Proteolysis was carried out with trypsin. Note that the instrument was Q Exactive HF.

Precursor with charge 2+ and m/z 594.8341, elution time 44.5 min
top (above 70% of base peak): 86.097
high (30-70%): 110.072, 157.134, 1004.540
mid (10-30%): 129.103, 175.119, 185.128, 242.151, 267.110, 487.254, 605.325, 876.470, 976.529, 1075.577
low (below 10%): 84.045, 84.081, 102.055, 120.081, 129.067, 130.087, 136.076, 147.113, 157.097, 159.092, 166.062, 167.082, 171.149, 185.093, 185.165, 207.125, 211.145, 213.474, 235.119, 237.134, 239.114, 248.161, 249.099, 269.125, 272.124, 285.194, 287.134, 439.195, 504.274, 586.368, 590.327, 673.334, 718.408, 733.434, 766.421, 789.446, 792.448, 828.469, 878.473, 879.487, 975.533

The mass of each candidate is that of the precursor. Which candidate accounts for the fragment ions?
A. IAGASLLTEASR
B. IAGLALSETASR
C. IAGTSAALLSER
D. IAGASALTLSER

Answer: D (IAGASALTLSER).

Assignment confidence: 99%
Matched peaks: 84.045 is imm E-H2O, 86.097 is imm L/I, 102.055 is imm E, 129.067 is int AG, 157.134 is a2, 175.119 is y1, 185.128 is b2, 242.151 is b3, 287.134 is y2-NH3, 487.254 is y4-NH3, 504.274 is y4, 605.325 is y5, 718.408 is y6, 789.446 is y7, 876.470 is y8, 1004.540 is y10, 1075.577 is y11